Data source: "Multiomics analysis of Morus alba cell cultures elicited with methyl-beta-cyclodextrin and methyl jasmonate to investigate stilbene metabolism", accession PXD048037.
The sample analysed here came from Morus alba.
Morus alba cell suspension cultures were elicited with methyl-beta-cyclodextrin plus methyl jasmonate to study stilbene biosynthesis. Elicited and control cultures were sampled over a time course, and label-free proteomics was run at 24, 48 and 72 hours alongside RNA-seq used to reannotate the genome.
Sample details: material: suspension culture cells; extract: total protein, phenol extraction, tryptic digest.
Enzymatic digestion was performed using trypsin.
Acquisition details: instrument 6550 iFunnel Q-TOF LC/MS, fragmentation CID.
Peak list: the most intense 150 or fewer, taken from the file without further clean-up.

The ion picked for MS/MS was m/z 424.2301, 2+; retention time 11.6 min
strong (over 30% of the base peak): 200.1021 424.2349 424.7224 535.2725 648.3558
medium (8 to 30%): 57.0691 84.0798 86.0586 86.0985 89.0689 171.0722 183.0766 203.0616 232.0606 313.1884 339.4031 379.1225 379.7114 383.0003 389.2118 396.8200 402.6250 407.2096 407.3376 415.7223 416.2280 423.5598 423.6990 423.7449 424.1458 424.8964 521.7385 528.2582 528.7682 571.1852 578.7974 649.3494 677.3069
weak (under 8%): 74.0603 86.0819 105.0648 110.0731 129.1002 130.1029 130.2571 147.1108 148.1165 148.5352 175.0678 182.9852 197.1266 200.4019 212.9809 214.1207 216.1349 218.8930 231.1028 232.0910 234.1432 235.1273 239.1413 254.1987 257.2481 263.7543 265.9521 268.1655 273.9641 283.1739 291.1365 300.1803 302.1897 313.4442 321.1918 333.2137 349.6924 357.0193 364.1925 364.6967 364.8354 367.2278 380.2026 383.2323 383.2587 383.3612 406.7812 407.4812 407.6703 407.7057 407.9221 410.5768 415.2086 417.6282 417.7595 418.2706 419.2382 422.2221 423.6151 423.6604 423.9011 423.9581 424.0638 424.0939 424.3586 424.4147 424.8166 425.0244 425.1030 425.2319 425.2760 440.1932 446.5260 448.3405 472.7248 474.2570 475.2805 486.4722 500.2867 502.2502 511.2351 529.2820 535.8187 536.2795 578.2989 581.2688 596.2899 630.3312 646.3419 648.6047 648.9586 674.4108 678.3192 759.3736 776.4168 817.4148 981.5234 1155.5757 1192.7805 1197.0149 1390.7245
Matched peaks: 147.1108 -> y1; 234.1432 -> y2; 333.2137 -> y3; 535.2725 -> y5; 648.3558 -> y6; 776.4168 -> y7; 200.1021 -> b2; 313.1884 -> b3; 216.1349 -> y2-H2O; 759.3736 -> y7-NH3; 379.7114 -> y7-H2O++; 380.2026 -> y7-NH3++; 183.0766 -> b2-NH3; 415.7223 -> precursor-NH3++; 84.0798 -> K-NH3 immonium; 86.0985 -> L/I immonium; 416.2280 -> precursor-NH3++ iso1; 536.2795 -> y5 iso1
Call: AQISDVSK [98%]
Modifications: none
Calculated mass: 846.4447 Da
Matched intensity: 32%
Bond coverage: 6 of 7
Source protein: Activator of Hsp90 ATPase AHSA1-like N-terminal domain-containing protein (L484_020747, W9QUG2)
Measured neutral mass: 846.446 Da